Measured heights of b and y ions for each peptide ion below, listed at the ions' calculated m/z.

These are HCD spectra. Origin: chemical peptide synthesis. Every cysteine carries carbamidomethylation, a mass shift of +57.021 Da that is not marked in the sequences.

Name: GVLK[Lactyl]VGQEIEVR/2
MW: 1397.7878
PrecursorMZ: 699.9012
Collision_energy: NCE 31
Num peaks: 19
157.097 25 b2
175.119 22 y1
270.181 17 b3
274.187 16 y2
403.230 11 y3
470.297 24 b4
516.314 9 y4
565.314 6 y9++
569.366 4 b5
621.856 5 y10++
626.387 1 b6
645.357 8 y5
773.415 9 y6
830.437 100 y7
883.488 1 b8
929.505 76 y8
996.572 1 b9
1129.621 17 y9
1242.705 6 y10

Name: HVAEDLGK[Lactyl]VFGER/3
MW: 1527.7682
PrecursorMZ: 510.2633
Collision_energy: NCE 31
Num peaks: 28
175.119 24 y1
181.095 1 y3++
237.135 25 b2
254.629 4 y4++
276.624 1 b5++
304.162 7 y2
304.164 7 y5++
308.172 4 b3
361.183 36 y3
404.222 3 y6++
432.732 3 y7++
437.214 7 b4
461.735 2 b8++
489.274 1 y8++
508.251 100 y4
511.269 19 b9++
552.241 31 b5
584.803 1 b10++
607.320 69 y5
613.314 1 b11++
665.325 20 b6
722.347 14 b7
807.436 12 y6
864.457 13 y7
922.463 21 b8
977.541 1 y8
1021.531 4 b9
1092.568 1 y9

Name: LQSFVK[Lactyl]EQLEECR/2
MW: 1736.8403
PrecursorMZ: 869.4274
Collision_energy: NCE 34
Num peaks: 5
175.119 100 y1
242.150 60 b2
329.182 16 b3
388.221 20 b6++
706.319 15 y5

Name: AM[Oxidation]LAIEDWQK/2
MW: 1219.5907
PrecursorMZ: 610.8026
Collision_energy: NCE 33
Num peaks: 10
147.113 100 y1
219.080 65 b2
275.171 12 y2
332.164 16 b3
461.251 11 y3
576.278 14 y4
705.320 15 y5
818.404 25 y6
889.441 15 y7
1002.525 22 y8

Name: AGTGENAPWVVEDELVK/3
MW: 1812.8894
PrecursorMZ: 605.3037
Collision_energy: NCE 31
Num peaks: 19
129.066 9 b2
147.113 100 y1
180.136 2 y3++
230.114 12 b3
246.181 9 y2
359.265 6 y3
416.227 24 y7++
488.308 5 y4
530.221 1 b6
601.258 27 b7
603.335 14 y5
698.310 5 b8
732.377 36 y6
831.446 94 y7
884.390 17 b9
930.514 30 y8
983.458 5 b10
1116.594 10 y9
1213.646 2 y10

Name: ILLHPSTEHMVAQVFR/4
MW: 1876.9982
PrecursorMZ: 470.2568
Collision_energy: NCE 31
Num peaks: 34
175.119 46 y1
211.132 14 y3++
227.175 44 b2
275.161 2 y4++
310.679 6 y5++
322.187 30 y2
340.259 1 b3
360.214 13 y6++
387.202 8 b10+++
421.256 32 y3
425.734 6 y7++
467.903 5 y12+++
477.318 7 b4
494.263 17 y8++
513.589 26 y13+++
514.780 26 b9++
549.314 24 y4
551.284 5 y14+++
558.785 3 y9++
580.300 10 b10++
588.979 15 y15+++
609.308 14 y10++
620.352 76 y5
629.834 6 b11++
652.824 1 y11++
701.351 100 y12++
719.420 49 y6
769.880 10 y13++
850.460 22 y7
852.451 1 b15++
891.493 13 b8
987.519 8 y8
1116.562 1 y9
1217.609 4 y10